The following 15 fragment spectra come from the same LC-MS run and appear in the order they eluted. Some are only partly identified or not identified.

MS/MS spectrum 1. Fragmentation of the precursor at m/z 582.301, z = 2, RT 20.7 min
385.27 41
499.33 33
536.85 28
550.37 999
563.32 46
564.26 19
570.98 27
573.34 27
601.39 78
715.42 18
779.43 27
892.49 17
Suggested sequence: (+229.16)-M(+15.99)ADSEIPR (90%)
Calculated mass: 1162.5855 Da
Backbone bonds with an ion: 3 of 7
Protein: Symplekin (SYMPK, Q92797)
Protein positions: 198-205
Annotated peaks: 385.27: y3; 563.32: b3; 564.26: b3 isotope; 573.34: p-H2O++; 601.39: y5; 779.43: b5; 892.49: b6

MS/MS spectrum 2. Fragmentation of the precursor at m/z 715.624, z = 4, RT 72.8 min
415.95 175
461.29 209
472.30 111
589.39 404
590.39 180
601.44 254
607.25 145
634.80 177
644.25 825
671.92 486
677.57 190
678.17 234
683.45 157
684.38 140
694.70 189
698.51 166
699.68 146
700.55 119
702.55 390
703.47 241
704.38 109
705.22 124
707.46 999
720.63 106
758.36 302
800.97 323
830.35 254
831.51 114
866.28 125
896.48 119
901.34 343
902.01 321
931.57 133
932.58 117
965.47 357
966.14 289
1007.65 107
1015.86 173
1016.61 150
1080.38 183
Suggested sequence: (+229.16)-QFTSHLVTRPSDMAQTQLQSQAR (90%)
Calculated mass: 2858.4660 Da
Backbone bonds with an ion: 6 of 22
Protein: Chromodomain-helicase-DNA-binding protein 9 (CHD9, Q3L8U1)
Protein positions: 439-461
Annotated peaks: 415.95: b5++ or y7++; 461.29: y4; 472.30: b6++; 589.39: y5; 590.39: y5 isotope; 677.57: y18+++ or b16+++; 702.55: y6; 830.35: y7 or b5; 901.34: b14++; 931.57: y8; 965.47: b15++; 1015.86: y18++ or b16++

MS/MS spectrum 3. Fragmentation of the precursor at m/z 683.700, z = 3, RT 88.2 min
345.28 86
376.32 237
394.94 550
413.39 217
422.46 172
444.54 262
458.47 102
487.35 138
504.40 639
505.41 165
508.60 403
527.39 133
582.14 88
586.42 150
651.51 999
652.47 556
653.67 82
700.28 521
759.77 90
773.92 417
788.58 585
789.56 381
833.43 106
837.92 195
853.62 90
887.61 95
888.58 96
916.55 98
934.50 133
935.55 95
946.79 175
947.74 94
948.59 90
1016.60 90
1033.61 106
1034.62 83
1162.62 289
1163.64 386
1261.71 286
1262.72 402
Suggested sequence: (+229.16)-DIQSC(+57.02)TVEVHFQK(+229.16) (99%)
Calculated mass: 2048.0767 Da
Backbone bonds with an ion: 11 of 12
Protein: Structural maintenance of chromosomes protein 4 (SMC4, Q9NTJ3)
Protein positions: 154-166
Annotated peaks: 345.28: b1; 376.32: y1; 394.94: y4++; 444.54: y5++; 458.47: b2; 487.35: y2-NH3; 504.40: y2; 505.41: y2 isotope; 508.60: b7-H2O++ or y6++; 582.14: b8++; 586.42: b3; 651.51: y3; 652.47: y3 isotope; 700.28: b10++; 788.58: y4; 789.56: y4 isotope; 833.43: b5; 887.61: y5; 916.55: b6-H2O; 934.50: b6; 935.55: b6 isotope; 1016.60: y6; 1033.61: b7; 1034.62: b7 isotope; 1162.62: b8; 1261.71: b9

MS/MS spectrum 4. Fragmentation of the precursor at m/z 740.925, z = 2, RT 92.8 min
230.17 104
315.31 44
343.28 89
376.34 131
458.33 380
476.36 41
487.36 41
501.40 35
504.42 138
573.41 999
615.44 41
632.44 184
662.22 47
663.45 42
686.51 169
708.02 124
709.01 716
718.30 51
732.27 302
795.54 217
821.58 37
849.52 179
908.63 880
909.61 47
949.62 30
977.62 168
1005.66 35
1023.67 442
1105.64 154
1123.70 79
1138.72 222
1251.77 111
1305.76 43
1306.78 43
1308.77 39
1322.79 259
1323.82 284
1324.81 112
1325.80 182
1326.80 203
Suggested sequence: (+229.16)-LDDLYQQK(+229.16) (99%)
Calculated mass: 1479.8339 Da
Backbone bonds with an ion: 7 of 7
Protein: Kinetochore protein NDC80 homolog (NDC80, O14777)
Protein positions: 510-517
Annotated peaks: 315.31: a1; 343.28: b1; 376.34: y1; 458.33: b2; 487.36: y2-NH3; 504.42: y2; 573.41: b3; 615.44: y3-NH3; 632.44: y3; 686.51: b4; 732.27: p-H2O++; 795.54: y4; 821.58: a5; 849.52: b5; 908.63: y5; 909.61: y5 isotope; 949.62: a6; 977.62: b6; 1005.66: y6-H2O; 1023.67: y6; 1105.64: b7; 1138.72: y7

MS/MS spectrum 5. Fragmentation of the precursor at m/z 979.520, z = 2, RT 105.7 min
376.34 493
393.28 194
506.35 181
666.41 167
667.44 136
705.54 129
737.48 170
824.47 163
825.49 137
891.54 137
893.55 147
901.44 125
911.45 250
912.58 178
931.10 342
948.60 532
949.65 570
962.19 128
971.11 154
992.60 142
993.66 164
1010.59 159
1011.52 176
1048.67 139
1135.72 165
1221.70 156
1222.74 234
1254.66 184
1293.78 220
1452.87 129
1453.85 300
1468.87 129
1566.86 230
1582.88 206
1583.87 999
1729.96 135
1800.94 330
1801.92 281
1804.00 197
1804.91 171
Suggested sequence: (+229.16)-YLC(+57.02)ASSVGGETLDK(+229.16) (99%)
Calculated mass: 1957.0232 Da
Backbone bonds with an ion: 10 of 13
Protein: Protein TASOR 2 (TASOR2, Q5VWN6)
Protein positions: 1123-1136
Annotated peaks: 376.34: y1; 393.28: b1; 506.35: b2; 666.41: b3; 705.54: y4; 737.48: b4; 824.47: b5; 891.54: y6; 893.55: b6-H2O; 911.45: b6; 912.58: b6 isotope; 948.60: y7; 992.60: b7-H2O; 1010.59: b7; 1221.70: y10; 1452.87: y12; 1582.88: b13

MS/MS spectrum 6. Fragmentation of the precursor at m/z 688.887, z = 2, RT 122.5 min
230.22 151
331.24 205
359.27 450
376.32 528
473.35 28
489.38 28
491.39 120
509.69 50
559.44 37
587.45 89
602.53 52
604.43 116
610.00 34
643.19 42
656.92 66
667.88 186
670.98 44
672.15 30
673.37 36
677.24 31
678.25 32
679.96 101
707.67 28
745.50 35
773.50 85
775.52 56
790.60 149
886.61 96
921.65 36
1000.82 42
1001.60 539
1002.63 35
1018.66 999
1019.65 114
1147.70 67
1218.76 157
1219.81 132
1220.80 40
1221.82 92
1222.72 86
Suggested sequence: (+229.16)-EPMWLDK(+229.16) (99%)
Calculated mass: 1375.7576 Da
Backbone bonds with an ion: 6 of 6
Annotated peaks: 331.24: a1; 359.27: b1; 376.32: y1; 473.35: y2-H2O; 491.39: y2; 559.44: a3; 587.45: b3; 604.43: y3; 679.96: p-H2O++; 745.50: a4; 773.50: b4; 790.60: y4; 886.61: b5; 921.65: y5; 1001.60: b6; 1002.63: b6 isotope; 1018.66: y6; 1019.65: y6 isotope

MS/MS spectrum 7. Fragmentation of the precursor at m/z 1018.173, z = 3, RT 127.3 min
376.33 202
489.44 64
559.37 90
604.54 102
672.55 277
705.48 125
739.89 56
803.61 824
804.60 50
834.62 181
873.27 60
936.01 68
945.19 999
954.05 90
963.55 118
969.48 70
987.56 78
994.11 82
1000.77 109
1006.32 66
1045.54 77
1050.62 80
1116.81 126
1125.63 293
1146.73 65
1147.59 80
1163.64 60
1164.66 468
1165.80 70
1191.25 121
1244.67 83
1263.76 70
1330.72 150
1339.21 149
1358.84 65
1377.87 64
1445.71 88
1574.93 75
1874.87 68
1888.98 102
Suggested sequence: (+229.16)-SIEIMPSQENSETNVNSEETDLK(+229.16) (99%)
Calculated mass: 3051.4960 Da
Backbone bonds with an ion: 19 of 22
Protein: Protein PRR14L (PRR14L, Q5THK1)
Protein positions: 1237-1259
Annotated peaks: 376.33: y1; 489.44: y2; 559.37: b3; 604.54: y3; 672.55: b4; 705.48: y4; 739.89: y11++; 803.61: b5; 834.62: y5; 936.01: b15-H2O++; 945.19: b15++; 963.55: y6; 969.48: y15++; 987.56: b7; 1045.54: b17++; 1050.62: y7; 1116.81: y18-H2O++; 1125.63: y18++; 1146.73: y8-H2O; 1147.59: y8-NH3; 1164.66: y8; 1165.80: y8 isotope; 1191.25: y19++; 1244.67: b9; 1263.76: y9; 1339.21: b22++; 1358.84: b10; 1377.87: y10; 1445.71: b11; 1574.93: b12; 1888.98: b15

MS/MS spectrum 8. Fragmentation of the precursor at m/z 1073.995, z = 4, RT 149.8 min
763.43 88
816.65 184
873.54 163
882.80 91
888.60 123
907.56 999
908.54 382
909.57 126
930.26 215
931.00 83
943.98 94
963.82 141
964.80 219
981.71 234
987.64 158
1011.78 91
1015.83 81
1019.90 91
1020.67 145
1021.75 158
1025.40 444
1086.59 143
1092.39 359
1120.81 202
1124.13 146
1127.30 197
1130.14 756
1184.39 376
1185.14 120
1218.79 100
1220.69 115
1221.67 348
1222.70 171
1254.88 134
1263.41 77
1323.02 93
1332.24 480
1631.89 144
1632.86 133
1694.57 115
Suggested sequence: (+229.16)-MC(+57.02)LESLQEHC(+57.02)NNLYDDDGTHPSLISNLPNC(+57.02)C(+57.02)K(+229.16) (90%)
Calculated mass: 4291.9471 Da
Backbone bonds with an ion: 11 of 31
Protein: Cell division cycle-associated protein 2 (CDCA2, Q69YH5)
Protein positions: 338-369
Annotated peaks: 763.43: b4; 816.65: b11++ or y12++; 873.54: b12++; 907.56: y5; 908.54: y5 isotope; 930.26: b13++; 1011.78: b14++; 1020.67: y6; 1021.75: y16++; 1025.40: y24+++; 1184.39: b17++; 1220.69: b8; 1221.67: y8; 1222.70: y8 isotope; 1263.41: b19++; 1631.89: y12 or b11

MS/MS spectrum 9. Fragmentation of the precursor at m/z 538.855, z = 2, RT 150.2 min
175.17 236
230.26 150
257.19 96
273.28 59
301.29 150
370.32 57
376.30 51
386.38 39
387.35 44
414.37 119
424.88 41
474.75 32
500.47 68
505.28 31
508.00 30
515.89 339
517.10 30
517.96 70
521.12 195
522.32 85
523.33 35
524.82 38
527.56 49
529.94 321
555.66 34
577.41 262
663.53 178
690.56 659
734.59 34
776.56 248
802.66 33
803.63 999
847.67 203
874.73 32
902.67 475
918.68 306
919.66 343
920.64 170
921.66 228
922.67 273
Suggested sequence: (+229.16)-ALYLLVR (99%)
Calculated mass: 1075.6957 Da
Backbone bonds with an ion: 6 of 6
Protein: Antigen peptide transporter 2 (TAP2, Q03519)
Protein positions: 374-380
Annotated peaks: 175.17: y1; 257.19: y2-NH3; 273.28: a1; 301.29: b1; 370.32: y3-NH3; 386.38: a2; 387.35: y3; 414.37: b2; 500.47: y4; 529.94: p-H2O++; 577.41: b3; 663.53: y5; 690.56: b4; 776.56: y6; 803.63: b5; 874.73: a6; 902.67: b6

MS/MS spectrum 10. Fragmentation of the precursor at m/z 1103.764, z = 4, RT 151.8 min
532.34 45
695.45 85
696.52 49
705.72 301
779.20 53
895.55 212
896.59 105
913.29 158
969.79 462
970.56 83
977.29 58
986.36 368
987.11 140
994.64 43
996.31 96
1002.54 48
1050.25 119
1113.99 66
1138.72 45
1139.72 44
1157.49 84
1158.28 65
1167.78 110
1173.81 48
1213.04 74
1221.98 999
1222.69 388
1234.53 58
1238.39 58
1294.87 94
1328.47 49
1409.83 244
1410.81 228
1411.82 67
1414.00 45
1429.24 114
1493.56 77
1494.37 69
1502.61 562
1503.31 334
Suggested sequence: (+229.16)-DLESANLTANQHSDVIC(+57.02)QSEPDDSFPSSGSVSLYEVER (90%)
Calculated mass: 4411.0237 Da
Backbone bonds with an ion: 11 of 37
Protein: Protection of telomeres protein 1 (POT1, Q9NUX5)
Protein positions: 291-328
Annotated peaks: 532.34: y4; 695.45: y5; 696.52: y5 isotope; 705.72: y13++; 779.20: y14++; 895.55: y7; 896.59: y7 isotope; 913.29: b15++; 969.79: b16++; 986.36: y18++; 994.64: y8; 1138.72: y10; 1157.49: b19++; 1221.98: b20++; 1238.39: y22++; 1294.87: y23++; 1409.83: y13; 1410.81: y13 isotope; 1502.61: b25++

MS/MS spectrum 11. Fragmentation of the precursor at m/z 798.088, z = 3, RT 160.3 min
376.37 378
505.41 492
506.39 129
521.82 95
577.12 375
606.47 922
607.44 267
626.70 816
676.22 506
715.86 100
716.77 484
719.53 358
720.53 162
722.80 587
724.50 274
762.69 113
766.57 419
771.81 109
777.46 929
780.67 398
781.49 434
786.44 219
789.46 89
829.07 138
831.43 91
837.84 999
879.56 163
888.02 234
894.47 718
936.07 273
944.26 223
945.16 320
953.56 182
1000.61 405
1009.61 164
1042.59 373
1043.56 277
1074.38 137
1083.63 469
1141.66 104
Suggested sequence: (+229.16)-SHLWEAAQVVPDGLGLDEAR (90%)
Calculated mass: 2391.2386 Da
Backbone bonds with an ion: 7 of 19
Protein: Tribbles homolog 3 (TRIB3, Q96RU7)
Protein positions: 327-346
Annotated peaks: 521.82: y10++; 577.12: b8++; 626.70: b9++; 676.22: b10++; 715.86: b11-NH3++ or b11-H2O++; 724.50: b11++; 953.56: b6; 1009.61: b17++; 1042.59: y10; 1043.56: y10 isotope; 1074.38: b18++; 1141.66: y11

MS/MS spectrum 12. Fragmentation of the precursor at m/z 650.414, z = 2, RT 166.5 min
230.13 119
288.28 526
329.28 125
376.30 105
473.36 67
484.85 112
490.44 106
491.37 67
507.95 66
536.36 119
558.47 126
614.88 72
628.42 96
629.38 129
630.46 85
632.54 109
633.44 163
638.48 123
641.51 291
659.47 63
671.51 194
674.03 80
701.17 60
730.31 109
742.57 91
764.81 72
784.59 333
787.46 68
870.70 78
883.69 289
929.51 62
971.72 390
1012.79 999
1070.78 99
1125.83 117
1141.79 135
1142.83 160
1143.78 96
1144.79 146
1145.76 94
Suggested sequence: (+229.16)-VTQILVELR (99%)
Calculated mass: 1298.8125 Da
Backbone bonds with an ion: 8 of 8
Protein: Coiled-coil domain-containing protein 186 (CCDC186, Q7Z3E2)
Protein positions: 115-123
Annotated peaks: 288.28: y2; 329.28: b1; 558.47: b3; 629.38: y5; 641.51: p-H2O++; 671.51: b4; 742.57: y6; 784.59: b5; 870.70: y7; 883.69: b6; 971.72: y8; 1012.79: b7; 1125.83: b8

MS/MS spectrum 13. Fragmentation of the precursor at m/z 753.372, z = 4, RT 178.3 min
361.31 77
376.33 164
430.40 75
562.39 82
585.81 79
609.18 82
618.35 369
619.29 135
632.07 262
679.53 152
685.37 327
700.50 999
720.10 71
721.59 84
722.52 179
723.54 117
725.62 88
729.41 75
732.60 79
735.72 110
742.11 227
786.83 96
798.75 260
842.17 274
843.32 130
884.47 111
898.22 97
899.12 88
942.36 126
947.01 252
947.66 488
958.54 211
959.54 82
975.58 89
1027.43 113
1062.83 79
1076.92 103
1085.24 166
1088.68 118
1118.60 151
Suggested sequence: (+229.16)-MPC(+57.02)PQDC(+57.02)PISLHELMIHC(+57.02)WK(+229.16) (99%)
Calculated mass: 3009.4561 Da
Backbone bonds with an ion: 11 of 19
Protein: Tyrosine-protein kinase Fyn (FYN, P06241)
Protein positions: 485-504
Annotated peaks: 361.31: b1; 376.33: y1; 562.39: y2; 609.18: y7++; 618.35: b3; 619.29: b3 isotope; 632.07: y13+++; 685.37: y14+++; 722.52: y3; 742.11: y9++; 798.75: y10++ or y17+++; 842.17: y11++; 884.47: y19+++; 898.22: b13++; 947.01: y13++; 958.54: b6; 959.54: b6 isotope; 1027.43: y14++; 1076.92: b16++; 1118.60: b7

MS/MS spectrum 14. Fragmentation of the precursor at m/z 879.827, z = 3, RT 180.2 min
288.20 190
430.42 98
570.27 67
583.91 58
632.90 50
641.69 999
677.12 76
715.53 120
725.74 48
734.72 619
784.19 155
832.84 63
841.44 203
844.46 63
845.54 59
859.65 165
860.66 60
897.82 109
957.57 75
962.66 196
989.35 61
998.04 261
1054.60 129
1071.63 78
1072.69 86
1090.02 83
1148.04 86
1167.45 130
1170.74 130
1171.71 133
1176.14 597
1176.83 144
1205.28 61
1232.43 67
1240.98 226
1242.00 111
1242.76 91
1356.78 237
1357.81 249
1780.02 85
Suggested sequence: (+229.16)-NGTK(+229.16)PPLDADVNLEAIAGDLR (99%)
Calculated mass: 2636.4539 Da
Backbone bonds with an ion: 14 of 20
Protein: Nuclear valosin-containing protein-like (NVL, O15381)
Protein positions: 764-784
Annotated peaks: 288.20: y2; 430.42: b4++; 583.91: b7++; 641.69: b8++; 677.12: b9++; 715.53: y7; 734.72: b10++; 784.19: b11++; 841.44: y16++ or b12++; 844.46: y8; 859.65: b4; 860.66: b4 isotope; 897.82: b13++; 957.57: y9; 998.04: b15++; 1071.63: y10; 1090.02: b17++; 1148.04: y20++; 1170.74: y11; 1232.43: b20++; 1356.78: y13; 1357.81: y13 isotope

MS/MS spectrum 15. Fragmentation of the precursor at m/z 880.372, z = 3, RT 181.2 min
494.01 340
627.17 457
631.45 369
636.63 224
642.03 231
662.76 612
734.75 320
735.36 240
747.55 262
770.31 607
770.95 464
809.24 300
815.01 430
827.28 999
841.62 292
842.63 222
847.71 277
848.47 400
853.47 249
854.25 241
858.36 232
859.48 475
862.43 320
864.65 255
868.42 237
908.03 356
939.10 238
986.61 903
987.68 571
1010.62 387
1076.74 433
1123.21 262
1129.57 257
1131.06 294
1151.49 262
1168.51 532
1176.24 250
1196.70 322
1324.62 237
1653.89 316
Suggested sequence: (+229.16)-M(+15.99)C(+57.02)VNMEWGAFGDNGC(+57.02)LDDFR (45%); else (+229.16)-MC(+57.02)VNM(+15.99)EWGAFGDNGC(+57.02)LDDFR (40%)
Protein: Hexokinase-2 (HK2, P52789)
Protein positions: 703-722
Annotated peaks for the first candidate: 636.63: b3; 853.47: a5; 864.65: b5-NH3 or y7-H2O; 908.03: b14++; 1010.62: b6; 1123.21: y19-H2O++; 1168.51: y10; 1196.70: b7; 1324.62: b9

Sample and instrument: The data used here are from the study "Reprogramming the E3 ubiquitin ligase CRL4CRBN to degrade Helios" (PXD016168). Material from Homo sapiens was analysed. Sample conditions: run type: fraction series; strain: Jurkat; material: cells; health: T-cell acute lymphoblastic leukemia cell line; time: 4 hours; tmt channels: vehicle (DMSO) x3, ALV1 1 µM, ALV2 1 µM; fraction: 20. The protein sample was treated with trypsin for digestion. The measurements used Orbitrap Fusion Lumos as the mass spectrometer and CID for fragmentation. The fragment scans are low resolution (about ±0.5 m/z).